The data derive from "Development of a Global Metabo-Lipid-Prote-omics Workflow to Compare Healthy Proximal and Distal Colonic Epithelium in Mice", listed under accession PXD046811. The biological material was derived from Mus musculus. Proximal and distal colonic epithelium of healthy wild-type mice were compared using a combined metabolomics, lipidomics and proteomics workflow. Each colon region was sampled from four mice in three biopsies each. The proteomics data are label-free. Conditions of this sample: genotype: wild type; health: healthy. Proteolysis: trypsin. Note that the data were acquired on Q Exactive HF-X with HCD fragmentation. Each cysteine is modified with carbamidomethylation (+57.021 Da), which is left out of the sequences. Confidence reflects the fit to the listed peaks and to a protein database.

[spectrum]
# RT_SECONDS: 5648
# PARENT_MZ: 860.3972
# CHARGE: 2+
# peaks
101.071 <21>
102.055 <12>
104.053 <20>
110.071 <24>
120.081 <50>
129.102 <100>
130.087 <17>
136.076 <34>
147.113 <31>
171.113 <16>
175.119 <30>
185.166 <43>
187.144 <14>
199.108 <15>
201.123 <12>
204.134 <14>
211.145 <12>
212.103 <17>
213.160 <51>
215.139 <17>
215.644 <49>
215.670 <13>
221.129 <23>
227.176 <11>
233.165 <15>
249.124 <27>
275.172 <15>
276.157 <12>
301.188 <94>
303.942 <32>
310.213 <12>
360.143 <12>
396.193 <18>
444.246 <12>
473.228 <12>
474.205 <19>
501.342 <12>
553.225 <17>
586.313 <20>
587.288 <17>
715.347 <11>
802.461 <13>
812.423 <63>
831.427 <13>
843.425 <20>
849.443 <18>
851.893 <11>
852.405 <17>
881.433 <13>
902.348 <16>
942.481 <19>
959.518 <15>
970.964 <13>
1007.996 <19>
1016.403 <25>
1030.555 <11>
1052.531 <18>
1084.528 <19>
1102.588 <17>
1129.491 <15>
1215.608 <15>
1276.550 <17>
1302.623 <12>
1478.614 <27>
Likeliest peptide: KISDFLNSFDMSCR
ID confidence: very high
Mods: only the fixed ones
Calculated monoisotopic mass: 1718.7756 Da
Precursor error: +2.5 ppm
Explained intensity: 18%
Cleavages seen: 8 of 13
From protein: Protein BRICK1 (Brk1, Q91VR8)
Measured neutral mass: 1718.780 Da
Order not shown by the fragments: K1-I2, S3-D4, S8-F9, M11-C13
Peak assignments: 104.05 (M immonium) | 120.08 (F immonium) | 175.12 (y1) | 444.25 (b4) | 553.23 (y4) | 851.89 (p-17(2+)) | 902.35 (y7) | 1016.40 (y8) | 1052.53 (b9) | 1129.49 (y9) | 1276.55 (y10) | 1478.61 (y12)